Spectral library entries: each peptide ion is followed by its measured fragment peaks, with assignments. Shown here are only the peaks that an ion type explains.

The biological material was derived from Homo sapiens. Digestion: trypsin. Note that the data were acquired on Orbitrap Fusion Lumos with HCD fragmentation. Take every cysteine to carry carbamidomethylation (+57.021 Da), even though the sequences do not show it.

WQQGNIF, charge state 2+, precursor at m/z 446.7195
(120.081 65) (immonium F),(159.092 19) (immonium W),(166.086 100) (y1),(186.087 4) (int QG),(257.125 3) (int QQ)
(279.171 8) (y2),(285.156 3) (int GNI),(298.119 10) (b2-NH3),(300.131 12) (int QGN),(315.146 17) (b2)
(413.215 4) (int QGNI),(428.189 3) (int QQGN),(443.204 8) (b3),(500.226 4) (b4),(586.273 3) (a5)
(597.242 11) (b5-NH3),(614.268 33) (b5),(699.356 7) (a6),(709.341 3) (b6-H2O),(710.326 18) (b6-NH3)
(727.351 35) (b6)
Est. probability: 95%

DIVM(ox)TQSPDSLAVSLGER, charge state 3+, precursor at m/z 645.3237
(175.119 10) (y1),(201.123 28) (a2),(213.087 7) (int PD),(229.118 15) (b2),(247.111 6) (int VM(ox))
(249.090 3) (int M(ox)T),(282.108 9) (int SPD-H2O),(300.119 10) (int SPD),(304.161 5) (y2),(328.187 15) (b3)
(330.687 4) (y6++),(344.157 6) (y3-NH3),(361.183 45) (y3),(377.149 4) (int M(ox)TQ),(387.152 3) (int SPDS)
(464.181 4) (int M(ox)TQS),(474.268 24) (y4),(475.223 12) (b4),(561.300 87) (y5),(572.304 8) (y11++)
(576.270 6) (b5),(615.820 4) (y12++),(660.367 100) (y6),(686.316 5) (b6-H2O),(704.328 11) (b6)
(731.405 83) (y7),(773.350 7) (b7-H2O),(791.361 22) (b7),(844.490 8) (y8),(931.521 11) (y9)
(1003.441 4) (b9),(1072.462 16) (b10-H2O),(1090.473 18) (b10),(1143.603 9) (y11),(1203.560 4) (b11)
(1230.632 5) (y12),(1274.594 9) (b12)
Est. probability: 99%